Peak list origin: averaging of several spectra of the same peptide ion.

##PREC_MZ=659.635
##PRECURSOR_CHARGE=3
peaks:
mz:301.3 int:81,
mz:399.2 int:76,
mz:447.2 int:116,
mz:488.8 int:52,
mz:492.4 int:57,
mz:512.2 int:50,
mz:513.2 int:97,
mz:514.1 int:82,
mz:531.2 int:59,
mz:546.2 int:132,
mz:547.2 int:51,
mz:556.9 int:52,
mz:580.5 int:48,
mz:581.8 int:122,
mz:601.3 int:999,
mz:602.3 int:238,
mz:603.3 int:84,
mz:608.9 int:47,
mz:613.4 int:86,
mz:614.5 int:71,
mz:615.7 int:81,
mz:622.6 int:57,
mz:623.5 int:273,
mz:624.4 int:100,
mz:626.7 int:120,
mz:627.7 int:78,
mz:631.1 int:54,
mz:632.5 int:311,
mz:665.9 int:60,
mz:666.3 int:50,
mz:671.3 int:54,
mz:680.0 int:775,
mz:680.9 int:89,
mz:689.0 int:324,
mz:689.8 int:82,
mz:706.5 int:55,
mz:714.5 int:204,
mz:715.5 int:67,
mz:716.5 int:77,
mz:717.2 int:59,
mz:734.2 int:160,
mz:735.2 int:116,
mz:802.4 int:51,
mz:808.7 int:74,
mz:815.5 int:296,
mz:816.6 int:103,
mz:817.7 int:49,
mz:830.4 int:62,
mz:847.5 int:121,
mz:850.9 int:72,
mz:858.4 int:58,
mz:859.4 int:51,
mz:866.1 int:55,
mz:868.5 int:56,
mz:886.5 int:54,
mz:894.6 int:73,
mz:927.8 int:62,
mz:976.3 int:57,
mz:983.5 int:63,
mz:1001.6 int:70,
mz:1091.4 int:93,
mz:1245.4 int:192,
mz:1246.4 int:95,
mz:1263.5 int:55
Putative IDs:
  NGGDM(+15.99)GWLEDATIPDELK (confidence 99%)
PTMs: oxidation on M5
Monoisotopic mass: 1975.8833 Da
Protein: Periplasmic chaperone PpiD (ppiD, P0ADY1)
Protein positions: 311-328
Species: Escherichia coli
Stretches of unproven order: N1-W7, P14-K18
Peaks accounted for: 601.3 = y5; 301.3 = y5++; 714.5 = y6 +I; 815.5 = y7 +T; 886.5 = y8 +A; 1001.6 = y9 +D; 622.6 = y11++ +LE; 734.2 = b7; 847.5 = b8 +L; 976.3 = b9 +E; 488.8 = b9++; 1091.4 = b10 +D; 546.2 = b10++; 581.8 = b11++ +A; 1263.5 = b12 +T; 632.5 = b12++; 689.0 = b13++ +I; 868.5 = y8-H2O; 983.5 = y9-H2O; 613.4 = y11-H2O++; 531.2 = b6-NH3; 717.2 = b7-NH3; 830.4 = b8-NH3; 623.5 = b12-H2O++; 680.0 = b13-H2O++; 602.3 = y5 isotope; 816.6 = y7 isotope

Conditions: Species: Escherichia coli. Fragmentation mode: CID. Fragments were measured at unit resolution, so match them within 0.5 m/z.